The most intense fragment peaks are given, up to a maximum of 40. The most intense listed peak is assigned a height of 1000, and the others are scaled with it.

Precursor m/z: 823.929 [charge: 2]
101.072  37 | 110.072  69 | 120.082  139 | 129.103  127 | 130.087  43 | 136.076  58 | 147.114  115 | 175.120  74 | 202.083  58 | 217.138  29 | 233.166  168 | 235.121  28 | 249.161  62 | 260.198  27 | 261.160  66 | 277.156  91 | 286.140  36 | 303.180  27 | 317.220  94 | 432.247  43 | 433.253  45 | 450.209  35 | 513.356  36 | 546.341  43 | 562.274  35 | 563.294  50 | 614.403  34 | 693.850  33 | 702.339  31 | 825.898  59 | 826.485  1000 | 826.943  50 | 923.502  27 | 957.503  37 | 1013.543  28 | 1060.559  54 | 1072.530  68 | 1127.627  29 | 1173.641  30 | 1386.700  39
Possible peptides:
#1 FISNIDGTHTAETLK, 85%
Mods: none | Molecular formula: C72H115N19O25 | Theoretical neutral mass: 1645.8312 Da | Backbone bonds with an ion: 5 of 14 | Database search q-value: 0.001 | From protein: Glucose-6-phosphate isomerase (PGI1, P83780) | Neutral mass: 1645.843 Da | Termini: one end was not made by the enzyme | Order not shown by the fragments: F1-I2, S3-I5, G7-T13
Assignments:
101.072  37 <unassigned> | 110.072  69 <H immonium> | 120.082  139 <F immonium> | 129.103  127 <y(1)-H2O> | 130.087  43 <y(1)-NH3> | 136.076  58 <unassigned> | 147.114  115 <y(1)> | 175.120  74 <unassigned> | 202.083  58 <unassigned> | 217.138  29 <unassigned> | 233.166  168 <a(2)> | 235.121  28 <unassigned> | 249.161  62 <unassigned> | 260.198  27 <y(2)> | 261.160  66 <b(2)> | 277.156  91 <unassigned> | 286.140  36 <internal IDG> | 303.180  27 <unassigned> | 317.220  94 <unassigned> | 432.247  43 <unassigned> | 433.253  45 <unassigned> | 450.209  35 <unassigned> | 513.356  36 <unassigned> | 546.341  43 <unassigned> | 562.274  35 <unassigned> | 563.294  50 <unassigned> | 614.403  34 <unassigned> | 693.850  33 <y(13) 2+> | 702.339  31 <unassigned> | 825.898  59 <unassigned> | 826.485  1000 <unassigned> | 826.943  50 <unassigned> | 923.502  27 <unassigned> | 957.503  37 <y(9)> | 1013.543  28 <unassigned> | 1060.559  54 <unassigned> | 1072.530  68 <y(10)> | 1127.627  29 <unassigned> | 1173.641  30 <unassigned> | 1386.700  39 <y(13)>

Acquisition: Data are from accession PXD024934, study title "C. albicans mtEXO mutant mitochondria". In terms of species, the sample is from Candida albicans. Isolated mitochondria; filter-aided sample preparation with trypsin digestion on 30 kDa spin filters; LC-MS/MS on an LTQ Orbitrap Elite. Sample conditions: material: isolated mitochondria; extract: FASP trypsin digest. Cleavage enzyme: trypsin. Acquisition: HCD on LTQ Orbitrap Elite.